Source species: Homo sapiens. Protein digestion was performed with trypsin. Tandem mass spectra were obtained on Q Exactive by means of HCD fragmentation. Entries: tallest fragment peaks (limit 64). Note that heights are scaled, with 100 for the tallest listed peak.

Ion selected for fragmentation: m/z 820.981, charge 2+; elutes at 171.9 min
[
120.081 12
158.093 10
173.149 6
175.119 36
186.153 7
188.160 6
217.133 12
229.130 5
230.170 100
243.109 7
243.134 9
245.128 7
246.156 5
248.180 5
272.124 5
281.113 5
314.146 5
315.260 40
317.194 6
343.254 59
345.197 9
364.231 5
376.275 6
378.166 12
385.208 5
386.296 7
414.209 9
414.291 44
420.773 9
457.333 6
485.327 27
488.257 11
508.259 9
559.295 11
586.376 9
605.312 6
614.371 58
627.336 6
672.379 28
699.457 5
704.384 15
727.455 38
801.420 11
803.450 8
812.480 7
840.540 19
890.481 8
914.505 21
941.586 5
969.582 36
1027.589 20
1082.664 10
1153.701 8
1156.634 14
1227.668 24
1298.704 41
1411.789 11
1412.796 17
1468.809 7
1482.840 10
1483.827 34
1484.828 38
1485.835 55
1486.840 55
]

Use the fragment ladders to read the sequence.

A neutral mass of 1639.947 Da follows from the precursor at m/z 820.981 with charge 2+.

Stepping through the y ions from the C-terminus, beginning from water plus a proton (19.018):
y1 175.119: +156.101 = R
y2 246.156: +71.037 = A
y3 317.194: +71.038 = A
y5 488.257: +171.063 = a gap (could be G + N, in either order)
y6 559.295: +71.038 = A
y7 672.379: +113.084 = L/I
y8 801.420: +129.041 = E
y9 914.505: +113.085 = L/I
y10 1027.589: +113.084 = L/I
y11 1156.634: +129.045 = E
y12 1227.668: +71.034 = A
y13 1298.704: +71.036 = A
Last y -> MH+ (whole peptide): 342.25 = L/I with the terminal +229.16

b ions read from the N-terminal end; the starting point is a proton (1.007):
b1 343.254: +342.247 = L/I with the terminal +229.16
b2 414.291: +71.037 = A
b3 485.327: +71.036 = A
b4 614.371: +129.044 = E
b5 727.455: +113.084 = L/I
b6 840.540: +113.085 = L/I
b7 969.582: +129.042 = E
b8 1082.664: +113.082 = L/I
b9 1153.701: +71.037 = A

Combined: [+229.1629]-LAAELLELA{171.063}AAR. These steps give only the mass of each gap. Any L could be I.

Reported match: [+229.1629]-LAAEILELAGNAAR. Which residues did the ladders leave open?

- GN: calculated 171.064, observed 171.063
Total: 1639.946 Da calculated, 1639.947 Da from the precursor.

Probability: 0.99
Fragment matches:
| m/z | ion |
|---|---|
| 158.093 | y1-NH3 |
| 175.119 | y1 |
| 229.130 | y2-NH3 |
| 230.170 | tag ion |
| 243.109 | int AGN |
| 243.134 | int EI |
| 246.156 | y2 |
| 272.124 | int AAE |
| 314.146 | int AGNA |
| 315.260 | a1 |
| 317.194 | y3 |
| 343.254 | b1 |
| 385.208 | int AAEI |
| 386.296 | a2 |
| 414.209 | y4-NH3 |
| 414.291 | b2 |
| 457.333 | a3 |
| 485.327 | b3 |
| 488.257 | y5 |
| 559.295 | y6 |
| 586.376 | a4 |
| 614.371 | b4 |
| 672.379 | y7 |
| 699.457 | a5 |
| 727.455 | b5 |
| 801.420 | y8 |
| 840.540 | b6 |
| 914.505 | y9 |
| 941.586 | a7 |
| 969.582 | b7 |
| 1027.589 | y10 |
| 1082.664 | b8 |
| 1153.701 | b9 |
| 1156.634 | y11 |
| 1227.668 | y12 |
| 1298.704 | y13 |